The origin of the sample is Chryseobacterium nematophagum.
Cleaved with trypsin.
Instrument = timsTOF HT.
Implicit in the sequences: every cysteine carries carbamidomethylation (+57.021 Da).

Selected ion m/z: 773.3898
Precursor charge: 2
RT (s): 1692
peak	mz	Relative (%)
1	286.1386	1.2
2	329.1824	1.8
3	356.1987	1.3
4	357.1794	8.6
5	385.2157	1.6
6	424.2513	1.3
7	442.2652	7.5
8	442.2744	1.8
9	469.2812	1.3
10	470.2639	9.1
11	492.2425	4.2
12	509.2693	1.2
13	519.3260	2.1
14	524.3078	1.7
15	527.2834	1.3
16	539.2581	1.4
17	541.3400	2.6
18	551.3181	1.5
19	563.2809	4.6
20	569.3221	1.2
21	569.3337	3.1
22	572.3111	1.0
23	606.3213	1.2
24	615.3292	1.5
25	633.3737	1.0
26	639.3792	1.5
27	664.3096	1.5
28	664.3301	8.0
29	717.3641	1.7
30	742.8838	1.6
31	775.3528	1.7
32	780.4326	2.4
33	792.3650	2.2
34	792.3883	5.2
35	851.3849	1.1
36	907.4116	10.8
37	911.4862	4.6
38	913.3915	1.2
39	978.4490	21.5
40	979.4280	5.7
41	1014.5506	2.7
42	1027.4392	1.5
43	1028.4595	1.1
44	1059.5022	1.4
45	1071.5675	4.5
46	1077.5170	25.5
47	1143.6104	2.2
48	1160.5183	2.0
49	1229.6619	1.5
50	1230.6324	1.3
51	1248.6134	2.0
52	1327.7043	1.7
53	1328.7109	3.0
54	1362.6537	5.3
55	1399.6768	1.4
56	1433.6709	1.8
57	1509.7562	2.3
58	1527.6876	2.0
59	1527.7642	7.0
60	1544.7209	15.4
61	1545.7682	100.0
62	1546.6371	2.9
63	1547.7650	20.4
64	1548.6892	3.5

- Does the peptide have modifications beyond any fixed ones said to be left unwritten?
  No reportable modification.

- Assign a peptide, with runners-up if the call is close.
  {"IANGIVADQTASTER": 0.90}

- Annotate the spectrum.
    286.1386 int(VAD)
  356.1987 b4
  469.2812 b5
  492.2425 y4
  539.2581 y10++
  551.3181 b6-NH3
  563.2809 y5
  639.3792 b7
  664.3301 y6
  775.3528 y7-NH3
  792.3883 y7
  907.4116 y8
  978.4490 y9
  1059.5022 y10-H2O
  1077.5170 y10

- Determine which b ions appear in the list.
  b4, b5 and b7.

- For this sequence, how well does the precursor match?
  Expected m/z 773.3970; deviation -9.3 ppm.

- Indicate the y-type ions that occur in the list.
  y4, y5, y6, y7, y8, y9 and y10.

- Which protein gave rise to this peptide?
  Dipeptidyl-peptidase (D1631_02790, A0A3M7TD27), residues 509 to 523; it is shared, with other genes numbering 1.